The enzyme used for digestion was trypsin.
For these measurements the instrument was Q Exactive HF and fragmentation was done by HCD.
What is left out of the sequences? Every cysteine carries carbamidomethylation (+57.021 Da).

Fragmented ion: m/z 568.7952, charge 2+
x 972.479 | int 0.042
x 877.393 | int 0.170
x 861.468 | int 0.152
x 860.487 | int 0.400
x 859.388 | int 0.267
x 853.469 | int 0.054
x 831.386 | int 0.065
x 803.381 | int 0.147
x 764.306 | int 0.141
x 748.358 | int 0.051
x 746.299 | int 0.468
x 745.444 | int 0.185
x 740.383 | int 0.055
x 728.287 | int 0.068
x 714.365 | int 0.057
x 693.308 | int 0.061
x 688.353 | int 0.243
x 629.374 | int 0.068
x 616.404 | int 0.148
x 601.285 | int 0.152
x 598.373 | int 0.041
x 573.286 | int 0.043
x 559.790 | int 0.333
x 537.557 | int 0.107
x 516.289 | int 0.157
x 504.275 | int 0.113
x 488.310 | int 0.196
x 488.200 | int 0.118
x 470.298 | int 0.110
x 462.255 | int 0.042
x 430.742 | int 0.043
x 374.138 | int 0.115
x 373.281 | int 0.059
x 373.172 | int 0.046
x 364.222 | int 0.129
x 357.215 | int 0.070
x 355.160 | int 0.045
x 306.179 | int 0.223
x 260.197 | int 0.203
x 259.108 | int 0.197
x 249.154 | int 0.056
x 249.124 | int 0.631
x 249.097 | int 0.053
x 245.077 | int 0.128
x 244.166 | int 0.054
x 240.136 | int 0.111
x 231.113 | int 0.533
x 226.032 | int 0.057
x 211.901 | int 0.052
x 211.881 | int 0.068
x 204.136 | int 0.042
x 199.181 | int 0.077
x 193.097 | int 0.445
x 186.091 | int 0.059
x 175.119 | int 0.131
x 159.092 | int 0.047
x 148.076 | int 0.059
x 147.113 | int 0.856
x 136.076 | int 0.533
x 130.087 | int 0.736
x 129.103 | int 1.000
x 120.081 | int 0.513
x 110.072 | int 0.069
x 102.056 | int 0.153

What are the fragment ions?
102.056 -> a1, 120.081 -> Imm-F, 129.103 -> y1-H2O, 130.087 -> y1-NH3, 147.113 -> y1, 245.077 -> int(DE), 249.124 -> a2, 259.108 -> b2-H2O, 260.197 -> y2, 355.160 -> int(DEK-H2O), 357.215 -> int(KDI), 364.222 -> y6-H2O²⁺, 373.172 -> int(DEK), 373.281 -> y3, 374.138 -> b3-H2O, 430.742 -> y7²⁺, 470.298 -> y4-H2O, 488.200 -> int(DEKD), 488.310 -> y4, 504.275 -> y8²⁺, 559.790 -> prec-H2O²⁺, 616.404 -> y5, 745.444 -> y6, 746.299 -> b6-H2O, 764.306 -> b6, 859.388 -> b7-H2O, 860.487 -> y7, 877.393 -> b7, 972.479 -> b8-H2O

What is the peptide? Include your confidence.
1) EFDEKDIIK [high, 99%]

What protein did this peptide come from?
Probable endonuclease 4 (nfo, Q189A4), residues 43 to 51.

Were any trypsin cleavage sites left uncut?
1 in total, after K5.

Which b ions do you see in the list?
b6 and b7.

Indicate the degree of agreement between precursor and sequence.
The deviation from the calculated m/z of 568.7953 is -0.2 ppm.